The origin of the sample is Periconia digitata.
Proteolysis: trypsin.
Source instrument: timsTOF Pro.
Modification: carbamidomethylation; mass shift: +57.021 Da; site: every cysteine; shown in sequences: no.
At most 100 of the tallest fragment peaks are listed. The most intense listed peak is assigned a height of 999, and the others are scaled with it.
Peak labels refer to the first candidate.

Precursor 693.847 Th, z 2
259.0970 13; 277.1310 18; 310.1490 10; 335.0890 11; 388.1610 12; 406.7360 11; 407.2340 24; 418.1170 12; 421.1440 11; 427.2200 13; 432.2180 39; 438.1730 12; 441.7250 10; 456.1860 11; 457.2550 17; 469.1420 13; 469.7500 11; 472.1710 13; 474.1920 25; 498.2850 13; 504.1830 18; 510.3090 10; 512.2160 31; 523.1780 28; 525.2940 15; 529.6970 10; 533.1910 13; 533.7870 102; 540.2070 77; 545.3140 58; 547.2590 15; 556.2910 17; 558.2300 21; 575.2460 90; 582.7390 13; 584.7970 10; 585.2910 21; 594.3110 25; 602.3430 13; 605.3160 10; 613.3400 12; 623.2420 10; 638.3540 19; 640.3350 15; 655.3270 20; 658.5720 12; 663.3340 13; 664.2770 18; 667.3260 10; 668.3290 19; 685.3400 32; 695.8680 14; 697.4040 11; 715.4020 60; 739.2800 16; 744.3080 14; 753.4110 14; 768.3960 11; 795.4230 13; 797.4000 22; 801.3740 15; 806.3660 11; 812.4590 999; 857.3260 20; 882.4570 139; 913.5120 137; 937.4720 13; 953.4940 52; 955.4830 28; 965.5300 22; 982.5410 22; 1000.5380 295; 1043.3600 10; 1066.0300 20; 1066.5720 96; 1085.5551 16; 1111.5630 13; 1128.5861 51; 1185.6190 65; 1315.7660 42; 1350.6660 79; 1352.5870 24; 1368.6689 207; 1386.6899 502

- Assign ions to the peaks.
  y(3)	432.2180
y(4)	545.3140
y(6)	715.4020
y(7)	812.4590
y(7)^2	406.7360
y(8)	913.5120
y(8)^2	457.2550
y(9)	1000.5380
y(10)	1128.5861
y(11)	1185.6190
b(5)	474.1920
b(6)	575.2460
b(10)	955.4830
y(6)-H2O	697.4040
y(7)-NH3	795.4230
y(9)-H2O	982.5410
y(10)-NH3	1111.5630
y(10)-NH3^2	556.2910
y(11)-NH3^2	584.7970
b(5)-H2O	456.1860
b(10)-H2O	937.4720
parent-NH3^2	685.3400
parent	1386.6899

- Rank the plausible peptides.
  SNGQSTPGLIQER 99%

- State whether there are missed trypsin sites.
  Count: 0.

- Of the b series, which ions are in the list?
  b5, b6 and b10.